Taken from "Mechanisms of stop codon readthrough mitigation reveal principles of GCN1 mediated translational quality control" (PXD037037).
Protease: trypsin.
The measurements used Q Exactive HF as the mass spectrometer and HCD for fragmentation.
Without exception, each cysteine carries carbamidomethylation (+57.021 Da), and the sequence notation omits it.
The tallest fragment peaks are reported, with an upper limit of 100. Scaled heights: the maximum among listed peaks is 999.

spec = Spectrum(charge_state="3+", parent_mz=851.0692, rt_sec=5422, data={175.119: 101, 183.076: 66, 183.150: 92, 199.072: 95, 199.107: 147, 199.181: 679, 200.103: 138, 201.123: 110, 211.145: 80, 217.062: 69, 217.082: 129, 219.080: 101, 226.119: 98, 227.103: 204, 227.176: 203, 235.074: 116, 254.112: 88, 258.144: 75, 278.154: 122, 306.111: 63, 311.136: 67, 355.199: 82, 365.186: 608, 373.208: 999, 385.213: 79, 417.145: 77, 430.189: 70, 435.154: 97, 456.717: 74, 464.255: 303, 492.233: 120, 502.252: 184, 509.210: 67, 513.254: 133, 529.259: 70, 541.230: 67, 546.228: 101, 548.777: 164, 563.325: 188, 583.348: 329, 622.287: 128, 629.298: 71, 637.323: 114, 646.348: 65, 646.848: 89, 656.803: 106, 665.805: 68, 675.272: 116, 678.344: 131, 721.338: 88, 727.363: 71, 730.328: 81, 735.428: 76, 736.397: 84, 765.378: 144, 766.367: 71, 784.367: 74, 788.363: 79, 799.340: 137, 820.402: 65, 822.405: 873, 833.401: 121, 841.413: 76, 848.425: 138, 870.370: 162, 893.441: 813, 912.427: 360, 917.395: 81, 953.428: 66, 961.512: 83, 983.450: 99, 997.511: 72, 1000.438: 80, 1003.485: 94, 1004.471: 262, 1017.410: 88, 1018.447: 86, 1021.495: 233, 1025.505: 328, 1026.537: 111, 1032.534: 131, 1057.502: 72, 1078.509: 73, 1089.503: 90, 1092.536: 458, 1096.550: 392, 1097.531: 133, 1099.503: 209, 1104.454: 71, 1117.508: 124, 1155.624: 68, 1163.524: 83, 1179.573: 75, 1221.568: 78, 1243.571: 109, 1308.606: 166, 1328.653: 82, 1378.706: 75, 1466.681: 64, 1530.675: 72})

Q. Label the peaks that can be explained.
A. y2 +MK at 278.154, y3 +S at 365.186, y4 +V at 464.255, y5 +V at 563.325, y6 +D at 678.344, y7 +S at 765.378, y8 +G at 822.405, y9 +A at 893.441, y10 +Q at 1021.495, y11 +A at 1092.536, y12 +E at 1221.568, y13 +S at 1308.606, y16++ +LAM(ox) at 820.402, b2 +LI at 227.176, b6 at 637.323, b7 +M(ox) at 784.367, b9 +GA at 912.427, b9++ at 456.717, b10 +L at 1025.505, b10++ at 513.254, b11 +A at 1096.550, b11++ at 548.777, b12 +M(ox) at 1243.571, b12++ at 622.287, b13++ +S at 665.805, b14++ +E at 730.328, b15 +A at 1530.675, y10-H2O at 1003.485, y10-NH3 at 1004.471, y10-H2O++ at 502.252, b7-H2O at 766.367, b9-CH4SO at 848.425, b10-CH4SO at 961.512, b13-H2O++ at 656.803, b14-H2O++ at 721.338, a2 at 199.181, a10 at 997.511, internal SE-H2O at 199.072, internal AQ at 200.103, internal IS at 201.123, internal M(ox)S-H2O at 217.062, internal SE at 217.082, internal AM(ox) at 219.080, internal M(ox)S at 235.074, internal ISG at 258.144, internal AM(ox)S at 306.111, internal AM(ox)SE at 435.154

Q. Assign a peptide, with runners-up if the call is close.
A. LISGEHM(ox)GALAM(ox)SEAQAGSDVVSMK (confidence 99%)